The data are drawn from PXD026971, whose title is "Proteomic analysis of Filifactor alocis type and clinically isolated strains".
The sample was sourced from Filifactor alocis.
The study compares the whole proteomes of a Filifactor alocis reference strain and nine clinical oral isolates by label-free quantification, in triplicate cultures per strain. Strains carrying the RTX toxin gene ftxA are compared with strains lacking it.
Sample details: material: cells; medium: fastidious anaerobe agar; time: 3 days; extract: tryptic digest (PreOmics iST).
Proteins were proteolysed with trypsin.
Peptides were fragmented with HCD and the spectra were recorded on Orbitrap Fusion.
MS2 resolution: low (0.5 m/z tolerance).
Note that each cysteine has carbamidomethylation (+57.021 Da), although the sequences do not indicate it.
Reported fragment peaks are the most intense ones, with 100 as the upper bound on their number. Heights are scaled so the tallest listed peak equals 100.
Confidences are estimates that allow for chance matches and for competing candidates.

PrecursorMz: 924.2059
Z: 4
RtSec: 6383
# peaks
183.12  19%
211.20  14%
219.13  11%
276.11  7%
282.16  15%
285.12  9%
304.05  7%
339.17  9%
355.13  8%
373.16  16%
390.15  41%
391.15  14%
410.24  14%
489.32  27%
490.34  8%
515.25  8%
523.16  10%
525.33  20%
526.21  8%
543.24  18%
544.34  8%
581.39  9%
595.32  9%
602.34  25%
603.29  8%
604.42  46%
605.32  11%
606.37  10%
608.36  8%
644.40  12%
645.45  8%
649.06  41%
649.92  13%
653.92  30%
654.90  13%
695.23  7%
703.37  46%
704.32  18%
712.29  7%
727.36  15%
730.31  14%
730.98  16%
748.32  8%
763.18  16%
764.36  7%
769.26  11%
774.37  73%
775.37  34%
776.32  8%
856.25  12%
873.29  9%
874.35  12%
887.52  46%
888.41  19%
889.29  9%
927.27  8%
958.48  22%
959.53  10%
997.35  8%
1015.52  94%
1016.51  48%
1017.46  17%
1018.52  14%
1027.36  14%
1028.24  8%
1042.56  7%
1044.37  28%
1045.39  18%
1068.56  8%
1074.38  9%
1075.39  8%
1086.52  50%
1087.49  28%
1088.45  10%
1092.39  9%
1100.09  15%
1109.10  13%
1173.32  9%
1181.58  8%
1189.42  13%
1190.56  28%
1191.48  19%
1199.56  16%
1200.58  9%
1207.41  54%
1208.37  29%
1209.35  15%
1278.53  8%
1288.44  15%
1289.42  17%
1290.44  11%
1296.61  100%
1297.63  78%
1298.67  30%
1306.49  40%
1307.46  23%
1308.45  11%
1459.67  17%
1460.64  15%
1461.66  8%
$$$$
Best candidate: AATEGLTNDGNYVFASGGTSGTYYPLAGAIATLVNEK
ID confidence: 0.99
Could also be: none
Mods: none
From protein: TRAP transporter solute receptor, TAXI family (HMPREF0389_00704, D6GPT1)
Taxon: Filifactor alocis
Fragment matches:
276.11  y2
355.13  b4-H2O
373.16  b4
390.15  y3
391.15  y3 M+1
489.32  y4
490.34  y4 M+1
515.25  a6
543.24  b6
544.34  b6 M+1
602.34  y5
603.29  y5 M+1
604.42  b12++
644.40  b7
649.06  y13++
703.37  y6
704.32  y6 M+1
730.31  a8 or y14++
774.37  y7
775.37  y7 M+1
873.29  b9
887.52  y8
888.41  y8 M+1
958.48  y9
959.53  y9 M+1
1015.52  y10
1016.51  y10 M+1
1027.36  b11-NH3 or b22-H2O++
1044.37  b11
1045.39  b11 M+1
1068.56  y11-H2O
1086.52  y11
1087.49  y11 M+1
1109.10  b23-H2O++
1189.42  b12-H2O
1199.56  y12 or b24++
1207.41  b12
1208.37  b12 M+1
1278.53  a13
1296.61  y13
1297.63  y13 M+1
1306.49  b13
1307.46  b13 M+1
1459.67  y14